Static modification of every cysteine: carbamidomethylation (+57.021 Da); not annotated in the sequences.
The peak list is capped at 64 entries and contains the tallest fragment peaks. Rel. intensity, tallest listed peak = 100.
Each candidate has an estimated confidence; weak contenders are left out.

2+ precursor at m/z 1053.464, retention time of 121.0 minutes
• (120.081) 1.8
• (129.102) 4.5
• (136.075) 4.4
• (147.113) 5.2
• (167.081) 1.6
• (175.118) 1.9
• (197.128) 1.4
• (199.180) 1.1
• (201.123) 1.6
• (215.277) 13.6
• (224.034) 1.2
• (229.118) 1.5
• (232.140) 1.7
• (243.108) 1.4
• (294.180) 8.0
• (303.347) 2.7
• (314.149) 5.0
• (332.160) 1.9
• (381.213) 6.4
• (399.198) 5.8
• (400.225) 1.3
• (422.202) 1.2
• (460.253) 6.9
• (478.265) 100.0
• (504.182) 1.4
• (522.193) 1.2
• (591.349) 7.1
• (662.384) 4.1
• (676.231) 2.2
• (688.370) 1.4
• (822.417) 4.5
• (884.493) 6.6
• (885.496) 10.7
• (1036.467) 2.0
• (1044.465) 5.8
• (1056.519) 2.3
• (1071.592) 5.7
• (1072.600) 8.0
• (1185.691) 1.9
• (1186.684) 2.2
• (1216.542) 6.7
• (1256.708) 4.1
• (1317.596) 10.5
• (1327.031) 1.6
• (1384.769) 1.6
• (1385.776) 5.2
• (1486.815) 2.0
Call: ISEGCNQTCSFCAIPSFK - good, 90%
Elemental formula: C88H136N24O30S3
Measured neutral mass: 2104.913 Da
Residues the ladder does not order: I1-S2, E3-Q7, S10-F11
Assigned peaks:
m/z 120.08: F immonium
m/z 129.10: y1-H2O+
m/z 147.11: y1+
m/z 201.12: b2+
m/z 243.11: int. NQ
m/z 294.18: y2+
m/z 314.15: int. PSF-H2O
m/z 332.16: int. PSF
m/z 381.21: y3+
m/z 460.25: y4-H2O+
m/z 478.27: y4+
m/z 591.35: y5+
m/z 662.38: y6+
m/z 822.42: y7+
m/z 1056.52: y9+
m/z 1216.54: y10+
m/z 1317.60: y11+

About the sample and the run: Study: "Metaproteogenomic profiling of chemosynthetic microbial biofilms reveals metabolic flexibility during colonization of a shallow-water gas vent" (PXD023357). Sample details: organism: microbial mat metagenome (Epsilon- and Gammaproteobacteria); material: filamentous microbial biofilm; setting: shallow-water marine gas vent, about 3 m depth; extract: total protein, Laemmli buffer and urea, in-gel trypsin digest; method: label-free nanoLC-MS/MS, C18, Q Exactive HF, data-dependent acquisition. The digestion used trypsin.